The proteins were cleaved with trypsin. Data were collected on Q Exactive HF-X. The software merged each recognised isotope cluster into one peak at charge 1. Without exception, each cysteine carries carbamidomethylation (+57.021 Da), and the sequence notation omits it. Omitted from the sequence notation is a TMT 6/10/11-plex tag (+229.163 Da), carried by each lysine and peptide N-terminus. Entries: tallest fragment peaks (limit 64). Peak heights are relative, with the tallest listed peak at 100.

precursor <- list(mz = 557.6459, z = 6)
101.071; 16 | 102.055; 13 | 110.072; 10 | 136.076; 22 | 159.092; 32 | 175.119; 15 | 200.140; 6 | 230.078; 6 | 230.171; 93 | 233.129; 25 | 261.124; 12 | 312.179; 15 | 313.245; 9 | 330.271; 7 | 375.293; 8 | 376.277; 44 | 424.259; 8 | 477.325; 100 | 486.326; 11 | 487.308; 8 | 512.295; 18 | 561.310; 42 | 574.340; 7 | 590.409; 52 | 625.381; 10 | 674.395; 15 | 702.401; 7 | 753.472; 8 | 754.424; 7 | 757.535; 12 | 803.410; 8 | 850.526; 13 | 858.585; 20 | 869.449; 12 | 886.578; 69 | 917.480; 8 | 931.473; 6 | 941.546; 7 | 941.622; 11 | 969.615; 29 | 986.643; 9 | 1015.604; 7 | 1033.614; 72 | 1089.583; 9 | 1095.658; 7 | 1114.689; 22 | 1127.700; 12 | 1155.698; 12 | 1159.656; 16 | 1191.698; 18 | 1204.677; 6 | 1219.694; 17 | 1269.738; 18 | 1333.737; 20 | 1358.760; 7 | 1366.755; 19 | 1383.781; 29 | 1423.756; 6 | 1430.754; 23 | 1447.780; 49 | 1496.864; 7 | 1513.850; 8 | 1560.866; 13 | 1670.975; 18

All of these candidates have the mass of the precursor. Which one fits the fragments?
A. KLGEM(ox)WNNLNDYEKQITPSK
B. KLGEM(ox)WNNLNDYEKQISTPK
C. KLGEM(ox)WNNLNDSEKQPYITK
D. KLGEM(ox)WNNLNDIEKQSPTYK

C fits best. In terms of matched b and y ions, the counts are 8 for A, 8 for B, 12 for C and 8 for D.

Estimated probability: 99%
Assigned peaks: 101.07 -> Imm-Q, 102.06 -> Imm-E, 136.08 -> Imm-Y, 159.09 -> Imm-W, 230.08 -> int(ND), 230.17 -> tag ion, 233.13 -> int(PY-28), 261.12 -> int(PY), 376.28 -> y1, 477.33 -> y2, 486.33 -> int(KQ), 487.31 -> int(EK), 574.34 -> int(SEK), 590.41 -> y3, 702.40 -> int(SEKQ), 753.47 -> y4, 757.54 -> b3, 850.53 -> y5, 858.59 -> a4, 886.58 -> b4, 969.62 -> b5-64, 1015.60 -> b5-18, 1033.61 -> b5, 1155.70 -> b6-64, 1191.70 -> a6, 1219.69 -> b6, 1269.74 -> b7-64, 1333.74 -> b7, 1383.78 -> b8-64, 1423.76 -> b18-18^2, 1430.75 -> b8-17, 1447.78 -> b8, 1496.86 -> b9-64, 1560.87 -> b9